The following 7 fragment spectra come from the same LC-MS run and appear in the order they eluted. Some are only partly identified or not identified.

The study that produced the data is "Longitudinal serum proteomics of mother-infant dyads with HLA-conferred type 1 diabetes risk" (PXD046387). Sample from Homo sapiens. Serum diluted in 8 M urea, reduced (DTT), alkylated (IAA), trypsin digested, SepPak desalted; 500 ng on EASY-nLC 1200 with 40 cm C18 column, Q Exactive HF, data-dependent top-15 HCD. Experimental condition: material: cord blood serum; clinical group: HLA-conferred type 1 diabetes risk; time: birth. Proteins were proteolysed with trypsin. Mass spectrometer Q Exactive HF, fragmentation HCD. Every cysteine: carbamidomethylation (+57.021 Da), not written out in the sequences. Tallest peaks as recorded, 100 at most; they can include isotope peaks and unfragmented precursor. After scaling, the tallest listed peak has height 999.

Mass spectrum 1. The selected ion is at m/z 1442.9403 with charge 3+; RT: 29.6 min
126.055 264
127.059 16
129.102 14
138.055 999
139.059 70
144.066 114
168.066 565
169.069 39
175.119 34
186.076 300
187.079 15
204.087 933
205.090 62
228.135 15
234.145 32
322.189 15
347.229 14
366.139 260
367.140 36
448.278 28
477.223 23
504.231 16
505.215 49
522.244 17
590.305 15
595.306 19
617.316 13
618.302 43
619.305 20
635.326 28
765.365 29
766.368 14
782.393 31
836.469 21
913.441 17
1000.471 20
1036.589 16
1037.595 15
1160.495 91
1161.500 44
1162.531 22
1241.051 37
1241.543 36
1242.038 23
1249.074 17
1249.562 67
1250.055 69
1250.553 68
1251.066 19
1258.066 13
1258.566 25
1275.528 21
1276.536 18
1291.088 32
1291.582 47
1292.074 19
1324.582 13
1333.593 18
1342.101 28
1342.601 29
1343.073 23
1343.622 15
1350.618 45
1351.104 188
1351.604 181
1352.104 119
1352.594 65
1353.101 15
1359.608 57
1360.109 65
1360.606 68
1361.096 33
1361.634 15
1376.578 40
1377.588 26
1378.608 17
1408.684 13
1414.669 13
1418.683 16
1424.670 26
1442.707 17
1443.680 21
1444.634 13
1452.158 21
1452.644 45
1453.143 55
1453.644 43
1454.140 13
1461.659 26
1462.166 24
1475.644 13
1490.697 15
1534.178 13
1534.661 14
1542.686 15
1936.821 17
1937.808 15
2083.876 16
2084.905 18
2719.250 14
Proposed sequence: QQQHLFGSNVTDCSGNFCLFR carrying about 1810 Da of N-glycan of unsettled composition, taking the precursor as the M+2 isotope peak 90%
Fragment assignments:
mz,ion
138.055,ox HexNAc fragment
139.059,ox HexNAc fragment isotope
144.066,ox HexNAc fragment
168.066,ox HexNAc-2H2O
169.069,ox HexNAc-2H2O isotope
175.119,y1
186.076,ox HexNAc-H2O
187.079,ox HexNAc-H2O isotope
204.087,ox HexNAc
205.090,ox HexNAc isotope
322.189,y2
366.139,ox HexHexNAc
367.140,ox HexHexNAc isotope
504.231,b4-H2O
505.215,b4-NH3
522.244,b4
595.306,y4
617.316,b5-H2O
618.302,b5-NH3
619.305,b5-NH3 isotope
635.326,b5
765.365,b6-NH3
766.368,b6-NH3 isotope
782.393,b6
913.441,y7
1000.471,y8
1160.495,y9
1161.500,y9 isotope
1258.066,Y0^2
1258.566,Y0^2 isotope
1275.528,y10
1276.536,y10 isotope
1359.608,Y1^2
1360.109,Y1^2 isotope
1360.606,Y1^2 2nd isotope
1376.578,y11
1377.588,y11 isotope
1475.644,y12

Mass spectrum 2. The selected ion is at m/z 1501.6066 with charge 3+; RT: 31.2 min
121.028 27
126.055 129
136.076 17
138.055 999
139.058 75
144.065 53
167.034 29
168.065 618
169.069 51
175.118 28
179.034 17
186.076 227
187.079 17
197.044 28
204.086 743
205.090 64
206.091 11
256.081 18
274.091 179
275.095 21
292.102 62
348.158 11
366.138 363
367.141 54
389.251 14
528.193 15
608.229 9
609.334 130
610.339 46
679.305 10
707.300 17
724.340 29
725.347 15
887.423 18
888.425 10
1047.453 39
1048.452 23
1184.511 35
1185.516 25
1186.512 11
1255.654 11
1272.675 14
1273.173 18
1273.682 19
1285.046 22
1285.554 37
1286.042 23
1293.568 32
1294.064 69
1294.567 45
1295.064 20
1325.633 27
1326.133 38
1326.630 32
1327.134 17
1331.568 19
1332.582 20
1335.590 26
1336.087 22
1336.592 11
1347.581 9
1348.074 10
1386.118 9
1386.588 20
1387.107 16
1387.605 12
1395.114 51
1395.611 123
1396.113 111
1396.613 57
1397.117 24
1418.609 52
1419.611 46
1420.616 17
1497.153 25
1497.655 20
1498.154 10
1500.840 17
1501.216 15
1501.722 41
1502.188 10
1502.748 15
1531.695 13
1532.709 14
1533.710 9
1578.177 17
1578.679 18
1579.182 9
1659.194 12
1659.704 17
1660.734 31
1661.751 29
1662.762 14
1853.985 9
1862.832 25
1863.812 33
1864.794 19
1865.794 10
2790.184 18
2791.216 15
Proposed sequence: SPYYNVSDEISFHCYDGYTLR carrying about 1915 Da of N-glycan of unsettled composition, taking the precursor as the M+2 isotope peak 90%
Fragment assignments:
mz,ion
136.076,Y immonium
138.055,ox HexNAc fragment
139.058,ox HexNAc fragment isotope
144.065,ox HexNAc fragment
168.065,ox HexNAc-2H2O
169.069,ox HexNAc-2H2O isotope
175.118,y1
186.076,ox HexNAc-H2O
187.079,ox HexNAc-H2O isotope
204.086,ox HexNAc
205.090,ox HexNAc isotope
206.091,ox HexNAc 2nd isotope
348.158,b3
366.138,ox HexHexNAc
367.141,ox HexHexNAc isotope
389.251,y3
528.193,ox Hex2HexNAc
608.229,int. FHCY
609.334,y5
610.339,y5 isotope
707.300,b6-NH3
887.423,y7
888.425,y7 isotope
1047.453,y8
1048.452,y8 isotope
1184.511,y9
1185.516,y9 isotope
1186.512,y9 2nd isotope
1293.568,Y0^2
1294.064,Y0^2 isotope
1294.567,Y0^2 2nd isotope
1295.064,Y0^2 3rd isotope
1331.568,y10
1332.582,y10 isotope
1395.114,Y1^2
1395.611,Y1^2 isotope
1396.113,Y1^2 2nd isotope
1396.613,Y1^2 3rd isotope
1418.609,y11
1419.611,y11 isotope
1420.616,y11 2nd isotope
1531.695,y12
1532.709,y12 isotope
1533.710,y12 2nd isotope
1660.734,y13
1661.751,y13 isotope
1662.762,y13 2nd isotope

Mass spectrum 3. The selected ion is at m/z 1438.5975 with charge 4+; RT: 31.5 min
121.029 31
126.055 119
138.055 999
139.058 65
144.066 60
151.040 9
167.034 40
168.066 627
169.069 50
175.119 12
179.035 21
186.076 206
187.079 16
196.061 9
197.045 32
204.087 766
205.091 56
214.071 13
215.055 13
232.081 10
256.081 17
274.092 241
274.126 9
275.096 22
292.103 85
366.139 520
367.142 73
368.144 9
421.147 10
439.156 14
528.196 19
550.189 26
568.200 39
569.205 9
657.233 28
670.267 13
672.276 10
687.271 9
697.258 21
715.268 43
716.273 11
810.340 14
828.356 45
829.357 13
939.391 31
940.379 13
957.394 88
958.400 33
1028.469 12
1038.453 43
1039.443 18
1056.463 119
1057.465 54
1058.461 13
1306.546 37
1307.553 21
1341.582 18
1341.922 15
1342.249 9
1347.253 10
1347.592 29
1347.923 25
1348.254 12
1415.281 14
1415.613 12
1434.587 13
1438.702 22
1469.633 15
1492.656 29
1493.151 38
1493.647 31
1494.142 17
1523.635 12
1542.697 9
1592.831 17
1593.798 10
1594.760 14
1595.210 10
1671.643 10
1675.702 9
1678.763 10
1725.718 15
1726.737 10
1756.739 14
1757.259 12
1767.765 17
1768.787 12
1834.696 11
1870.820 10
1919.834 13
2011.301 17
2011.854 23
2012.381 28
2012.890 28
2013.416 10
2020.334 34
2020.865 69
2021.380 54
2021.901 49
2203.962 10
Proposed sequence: no peptide assigned

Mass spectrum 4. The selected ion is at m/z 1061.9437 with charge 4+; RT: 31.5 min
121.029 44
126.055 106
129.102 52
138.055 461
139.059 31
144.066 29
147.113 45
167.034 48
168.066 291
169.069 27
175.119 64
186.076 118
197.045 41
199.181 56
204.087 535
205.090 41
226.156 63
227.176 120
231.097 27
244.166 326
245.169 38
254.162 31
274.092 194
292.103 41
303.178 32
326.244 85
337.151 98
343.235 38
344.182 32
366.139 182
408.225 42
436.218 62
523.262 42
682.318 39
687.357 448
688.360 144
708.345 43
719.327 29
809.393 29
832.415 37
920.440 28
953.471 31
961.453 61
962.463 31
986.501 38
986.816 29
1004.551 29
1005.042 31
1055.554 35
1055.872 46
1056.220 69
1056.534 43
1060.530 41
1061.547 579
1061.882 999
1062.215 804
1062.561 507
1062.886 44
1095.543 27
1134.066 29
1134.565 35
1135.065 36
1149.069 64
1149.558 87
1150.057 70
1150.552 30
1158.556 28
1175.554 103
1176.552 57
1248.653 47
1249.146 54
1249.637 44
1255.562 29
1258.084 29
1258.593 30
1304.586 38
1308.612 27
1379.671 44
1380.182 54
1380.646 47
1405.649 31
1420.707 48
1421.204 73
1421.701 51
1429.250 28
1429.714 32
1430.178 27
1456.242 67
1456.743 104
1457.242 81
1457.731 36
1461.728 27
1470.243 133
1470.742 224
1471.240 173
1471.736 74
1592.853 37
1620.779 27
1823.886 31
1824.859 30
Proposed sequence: no reliable match

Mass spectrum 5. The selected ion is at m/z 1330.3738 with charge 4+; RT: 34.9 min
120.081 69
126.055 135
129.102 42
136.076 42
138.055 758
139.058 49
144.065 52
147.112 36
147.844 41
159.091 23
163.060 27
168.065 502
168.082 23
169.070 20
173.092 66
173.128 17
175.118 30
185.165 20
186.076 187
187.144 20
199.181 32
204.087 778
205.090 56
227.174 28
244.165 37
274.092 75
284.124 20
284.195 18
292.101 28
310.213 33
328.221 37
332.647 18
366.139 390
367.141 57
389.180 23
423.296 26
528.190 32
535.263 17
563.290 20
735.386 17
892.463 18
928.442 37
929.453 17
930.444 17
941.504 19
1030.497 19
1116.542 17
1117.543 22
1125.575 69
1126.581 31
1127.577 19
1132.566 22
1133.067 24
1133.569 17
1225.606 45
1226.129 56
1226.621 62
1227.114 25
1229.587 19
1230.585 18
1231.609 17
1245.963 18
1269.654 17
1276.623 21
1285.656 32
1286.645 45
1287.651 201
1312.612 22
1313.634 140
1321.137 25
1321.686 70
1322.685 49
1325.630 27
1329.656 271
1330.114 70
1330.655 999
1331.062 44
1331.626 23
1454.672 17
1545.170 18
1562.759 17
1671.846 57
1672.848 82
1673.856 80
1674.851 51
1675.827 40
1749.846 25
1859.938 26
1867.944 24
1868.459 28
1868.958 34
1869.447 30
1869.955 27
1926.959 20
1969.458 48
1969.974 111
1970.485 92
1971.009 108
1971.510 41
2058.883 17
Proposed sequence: IITILEEEMNVSVCGLYTYGKPVPGHVTVSICR, glycosylated (about 1582 Da of glycan, composition uncertain), taking the precursor as the M+2 isotope peak 90%
Fragment assignments:
mz,ion
136.076,Y immonium
138.055,ox HexNAc fragment
139.058,ox HexNAc fragment isotope
144.065,ox HexNAc fragment
168.065,ox HexNAc-2H2O
168.082,y2^2
169.070,ox HexNAc-2H2O isotope
175.118,y1
186.076,ox HexNAc-H2O
199.181,a2
204.087,ox HexNAc
205.090,ox HexNAc isotope
227.174,b2
310.213,b3-H2O
328.221,b3
366.139,ox HexHexNAc
367.141,ox HexHexNAc isotope
423.296,b4-H2O
528.190,ox Hex2HexNAc
535.263,y4
563.290,y10^2
735.386,y6
941.504,b8
1125.575,y10
1126.581,y10 isotope
1127.577,y10 2nd isotope
1132.566,y20^2
1133.067,y20^2 isotope
1133.569,y20^2 2nd isotope
1225.606,y22^2
1285.656,b11
1321.686,y12
1322.685,y12 isotope
1867.944,Y0^2
1868.459,Y0^2 isotope
1868.958,Y0^2 2nd isotope
1869.447,Y0^2 3rd isotope
1969.458,Y1^2
1969.974,Y1^2 isotope
1970.485,Y1^2 2nd isotope

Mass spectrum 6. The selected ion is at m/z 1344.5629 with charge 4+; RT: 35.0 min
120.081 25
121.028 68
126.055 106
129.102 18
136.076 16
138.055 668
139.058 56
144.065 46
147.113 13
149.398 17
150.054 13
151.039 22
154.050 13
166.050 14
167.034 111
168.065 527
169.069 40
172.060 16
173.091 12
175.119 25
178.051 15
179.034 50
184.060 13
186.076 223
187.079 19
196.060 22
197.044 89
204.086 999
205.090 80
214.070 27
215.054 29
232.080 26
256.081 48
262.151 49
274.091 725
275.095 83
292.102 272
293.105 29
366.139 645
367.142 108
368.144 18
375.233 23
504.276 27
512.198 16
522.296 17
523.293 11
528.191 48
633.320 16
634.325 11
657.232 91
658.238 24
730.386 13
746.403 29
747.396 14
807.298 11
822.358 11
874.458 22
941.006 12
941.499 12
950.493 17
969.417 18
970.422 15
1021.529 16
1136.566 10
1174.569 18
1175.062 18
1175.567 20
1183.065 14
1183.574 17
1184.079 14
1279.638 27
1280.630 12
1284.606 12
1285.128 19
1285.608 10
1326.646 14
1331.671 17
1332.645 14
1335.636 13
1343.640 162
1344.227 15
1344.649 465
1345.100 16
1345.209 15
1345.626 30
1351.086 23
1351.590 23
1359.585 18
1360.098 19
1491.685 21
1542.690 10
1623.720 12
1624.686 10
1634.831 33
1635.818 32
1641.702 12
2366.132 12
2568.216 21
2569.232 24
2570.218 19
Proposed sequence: AALAAFNAQNNGSNFQLEEISR plus an N-glycan near 3010 Da; its composition is open 90%
Fragment assignments:
mz,ion
120.081,F immonium
138.055,ox HexNAc fragment
139.058,ox HexNAc fragment isotope
144.065,ox HexNAc fragment
168.065,ox HexNAc-2H2O
169.069,ox HexNAc-2H2O isotope
175.119,y1
186.076,ox HexNAc-H2O
187.079,ox HexNAc-H2O isotope
204.086,ox HexNAc
205.090,ox HexNAc isotope
262.151,y2
366.139,ox HexHexNAc
367.142,ox HexHexNAc isotope
368.144,ox HexHexNAc 2nd isotope
375.233,y3
504.276,y4
512.198,ox HexHexNAcFuc
528.191,ox Hex2HexNAc
633.320,y5
634.325,y5 isotope
730.386,b8
746.403,y6
874.458,y7
1021.529,y8
1183.065,Y0^2
1183.574,Y0^2 isotope
1184.079,Y0^2 2nd isotope
1279.638,y11
1284.606,Y1^2
1491.685,b15
2568.216,Y1
2569.232,Y1 isotope
2570.218,Y1 2nd isotope

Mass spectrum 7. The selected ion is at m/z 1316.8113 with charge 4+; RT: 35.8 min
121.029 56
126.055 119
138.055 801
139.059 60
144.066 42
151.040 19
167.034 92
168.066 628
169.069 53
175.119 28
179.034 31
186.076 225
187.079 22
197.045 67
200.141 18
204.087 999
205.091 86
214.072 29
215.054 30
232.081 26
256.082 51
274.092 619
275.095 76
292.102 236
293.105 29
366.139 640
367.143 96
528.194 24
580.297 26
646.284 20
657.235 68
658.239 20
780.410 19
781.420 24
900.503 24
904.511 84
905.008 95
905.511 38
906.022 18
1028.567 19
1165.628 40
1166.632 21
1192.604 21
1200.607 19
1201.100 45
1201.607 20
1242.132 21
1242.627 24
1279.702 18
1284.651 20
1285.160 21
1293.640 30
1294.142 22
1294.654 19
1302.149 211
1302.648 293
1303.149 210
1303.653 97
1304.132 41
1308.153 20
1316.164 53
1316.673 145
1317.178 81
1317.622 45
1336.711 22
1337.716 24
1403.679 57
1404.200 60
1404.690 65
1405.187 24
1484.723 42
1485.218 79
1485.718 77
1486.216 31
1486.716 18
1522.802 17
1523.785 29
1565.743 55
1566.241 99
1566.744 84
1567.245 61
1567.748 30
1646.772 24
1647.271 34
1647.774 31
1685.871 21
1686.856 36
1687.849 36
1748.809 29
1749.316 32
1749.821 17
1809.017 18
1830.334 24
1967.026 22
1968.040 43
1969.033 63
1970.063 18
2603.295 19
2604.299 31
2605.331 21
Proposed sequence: FNLTETSEAEIHQSFQHLLR with an N-glycan of about 2864 Da, composition not settled 90%
Fragment assignments:
mz,ion
138.055,ox HexNAc fragment
139.059,ox HexNAc fragment isotope
144.066,ox HexNAc fragment
168.066,ox HexNAc-2H2O
169.069,ox HexNAc-2H2O isotope
175.119,y1
186.076,ox HexNAc-H2O
187.079,ox HexNAc-H2O isotope
204.087,ox HexNAc
205.091,ox HexNAc isotope
366.139,ox HexHexNAc
367.143,ox HexHexNAc isotope
528.194,ox Hex2HexNAc
900.503,y7
1028.567,y8
1165.628,y9
1166.632,y9 isotope
1200.607,Y0^2
1201.100,Y0^2 isotope
1201.607,Y0^2 2nd isotope
1302.149,Y1^2
1302.648,Y1^2 isotope
1303.149,Y1^2 2nd isotope
1303.653,Y1^2 3rd isotope
1403.679,Y2^2
1484.723,Y3^2
1485.218,Y3^2 isotope
1485.718,Y3^2 2nd isotope
1486.216,Y3^2 3rd isotope
1565.743,Y4^2
1566.241,Y4^2 isotope
1566.744,Y4^2 2nd isotope
1567.245,Y4^2 3rd isotope
1646.772,Y5^2
1647.271,Y5^2 isotope
1647.774,Y5^2 2nd isotope
2603.295,Y1
2604.299,Y1 isotope